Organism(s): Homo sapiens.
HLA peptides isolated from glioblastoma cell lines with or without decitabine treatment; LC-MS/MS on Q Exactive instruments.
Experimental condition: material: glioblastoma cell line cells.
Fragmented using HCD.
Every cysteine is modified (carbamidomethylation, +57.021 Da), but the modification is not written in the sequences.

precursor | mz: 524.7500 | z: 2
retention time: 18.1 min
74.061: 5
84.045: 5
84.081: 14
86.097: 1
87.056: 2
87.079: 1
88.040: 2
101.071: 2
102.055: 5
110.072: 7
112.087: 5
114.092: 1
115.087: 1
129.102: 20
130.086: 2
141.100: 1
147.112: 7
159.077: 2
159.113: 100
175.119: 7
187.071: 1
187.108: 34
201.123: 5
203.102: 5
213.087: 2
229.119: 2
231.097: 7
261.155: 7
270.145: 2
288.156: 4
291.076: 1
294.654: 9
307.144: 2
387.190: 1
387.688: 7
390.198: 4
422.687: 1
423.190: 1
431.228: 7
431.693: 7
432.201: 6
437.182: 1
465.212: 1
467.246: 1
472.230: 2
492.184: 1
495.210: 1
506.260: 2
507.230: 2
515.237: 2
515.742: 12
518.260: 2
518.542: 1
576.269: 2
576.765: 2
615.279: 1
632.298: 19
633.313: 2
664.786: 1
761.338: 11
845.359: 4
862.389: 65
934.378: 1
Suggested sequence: SVTENQENK (confidence 99%)
Theoretical neutral mass: 1047.4833 Da
Mass error: +2.1 ppm
Species: Homo sapiens
Observed mass: 1047.485 Da
Peak annotations:
74.061: 5 = imm. T
84.045: 5 = imm. E-H2O
84.081: 14 = imm. K-NH3
86.097: 1 = none
87.056: 2 = imm. N
87.079: 1 = none
88.040: 2 = none
101.071: 2 = imm. Q
102.055: 5 = imm. E
110.072: 7 = none
112.087: 5 = none
114.092: 1 = none
115.087: 1 = none
129.102: 20 = y1-H2O+
130.086: 2 = y1-NH3+
141.100: 1 = none
147.112: 7 = y1+
159.077: 2 = none
159.113: 100 = a2+
175.119: 7 = none
187.071: 1 = none
187.108: 34 = b2+
201.123: 5 = VT internal
203.102: 5 = TE-CO internal
213.087: 2 = TE-H2O internal
229.119: 2 = none
231.097: 7 = TE internal
261.155: 7 = y2+
270.145: 2 = b3-H2O+
288.156: 4 = b3+
291.076: 1 = none
294.654: 9 = none
307.144: 2 = none
387.190: 1 = none
387.688: 7 = none
390.198: 4 = y3+
422.687: 1 = y7-H2O++
423.190: 1 = y7-NH3++
431.228: 7 = none
431.693: 7 = y7++
432.201: 6 = none
437.182: 1 = none
465.212: 1 = none
467.246: 1 = none
472.230: 2 = y8-H2O++
492.184: 1 = none
495.210: 1 = none
506.260: 2 = none
507.230: 2 = none
515.237: 2 = none
515.742: 12 = prec-H2O++
518.260: 2 = y4+
518.542: 1 = none
576.269: 2 = none
576.765: 2 = none
615.279: 1 = y5-NH3+
632.298: 19 = y5+
633.313: 2 = none
664.786: 1 = none
761.338: 11 = y6+
845.359: 4 = y7-NH3+
862.389: 65 = y7+
934.378: 1 = none